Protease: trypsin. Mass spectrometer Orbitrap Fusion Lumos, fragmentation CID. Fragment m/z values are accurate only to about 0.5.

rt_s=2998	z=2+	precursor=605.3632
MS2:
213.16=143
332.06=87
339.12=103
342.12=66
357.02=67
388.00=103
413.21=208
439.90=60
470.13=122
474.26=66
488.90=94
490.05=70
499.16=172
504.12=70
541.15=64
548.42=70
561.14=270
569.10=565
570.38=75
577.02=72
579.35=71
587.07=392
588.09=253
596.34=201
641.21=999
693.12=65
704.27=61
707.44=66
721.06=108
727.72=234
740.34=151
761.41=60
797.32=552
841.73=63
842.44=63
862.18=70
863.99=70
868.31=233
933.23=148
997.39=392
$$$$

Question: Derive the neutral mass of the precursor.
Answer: Applying (m/z − 1.00728) × 2 yields 1208.712 Da.

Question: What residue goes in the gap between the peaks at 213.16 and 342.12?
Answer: The spacing comes out at 128.96. That corresponds to glutamate (E), residue mass 129.04.

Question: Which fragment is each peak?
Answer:
641.21  y7
740.34  y8
797.32  y9
868.31  y10
997.39  y11
499.16  y11^2
213.16  b2
342.12  b3
413.21  b4
470.13  b5
569.10  b6
541.15  a6
596.34  parent-H2O^2

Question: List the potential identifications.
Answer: LVEAGVPAALAAK 99%

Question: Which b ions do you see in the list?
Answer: b2, b3, b4, b5 and b6.

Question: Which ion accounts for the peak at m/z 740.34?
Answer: The peak at m/z 740.34 is y8: the last 8 residues (VPAALAAK), charge 1+.

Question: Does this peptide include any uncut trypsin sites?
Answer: Missed sites: 0.

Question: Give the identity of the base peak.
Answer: The peak at m/z 641.21 is the ion y7, which here means the last 7 residues (PAALAAK), charge 1+.